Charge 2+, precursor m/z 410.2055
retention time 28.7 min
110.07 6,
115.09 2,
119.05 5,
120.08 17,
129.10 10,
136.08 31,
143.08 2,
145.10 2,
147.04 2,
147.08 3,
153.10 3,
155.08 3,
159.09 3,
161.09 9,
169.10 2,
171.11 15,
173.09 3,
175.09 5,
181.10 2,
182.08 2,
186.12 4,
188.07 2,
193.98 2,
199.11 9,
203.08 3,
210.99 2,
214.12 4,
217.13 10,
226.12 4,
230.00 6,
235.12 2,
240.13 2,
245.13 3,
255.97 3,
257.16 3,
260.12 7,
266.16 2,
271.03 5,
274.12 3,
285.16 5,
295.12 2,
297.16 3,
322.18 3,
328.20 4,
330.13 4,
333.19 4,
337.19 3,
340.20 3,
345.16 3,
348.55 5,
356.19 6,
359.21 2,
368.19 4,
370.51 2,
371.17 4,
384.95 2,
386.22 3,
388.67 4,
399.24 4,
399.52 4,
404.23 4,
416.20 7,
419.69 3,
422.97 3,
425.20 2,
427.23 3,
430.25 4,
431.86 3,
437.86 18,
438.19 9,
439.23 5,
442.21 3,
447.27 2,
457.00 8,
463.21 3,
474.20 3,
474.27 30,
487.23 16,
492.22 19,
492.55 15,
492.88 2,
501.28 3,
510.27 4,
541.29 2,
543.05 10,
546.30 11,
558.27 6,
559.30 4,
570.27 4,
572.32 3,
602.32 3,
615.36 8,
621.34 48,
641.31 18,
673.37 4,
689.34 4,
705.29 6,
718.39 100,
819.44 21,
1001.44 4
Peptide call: MAAAAAATAA, probability 0.90
Mods: none; Chemical formula: C33H58N10O12S; Precursor error: +1.0 ppm; Matched intensity: 10%; Bonds covered: 7 of 9; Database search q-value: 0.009; Observed mass: 818.396 Da
Peak identities:
- y2-H2O, 143.08
- y2, 161.09
- a2, 175.09
- b2, 203.08
- b3, 274.12
- b4, 345.16
- b5, 416.20
- b6, 487.23
- b7, 558.27
- b8-H2O, 641.31

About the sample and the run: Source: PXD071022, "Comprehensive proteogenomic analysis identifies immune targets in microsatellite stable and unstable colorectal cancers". The sample originates from Homo sapiens. Sample details: material: primary tumor tissue (colon); clinical group: colorectal adenocarcinoma; extract: HLA class I peptides (W6/32 immunoprecipitation). These are peptides measured without any protease digest. Instrument used: Orbitrap Ascend.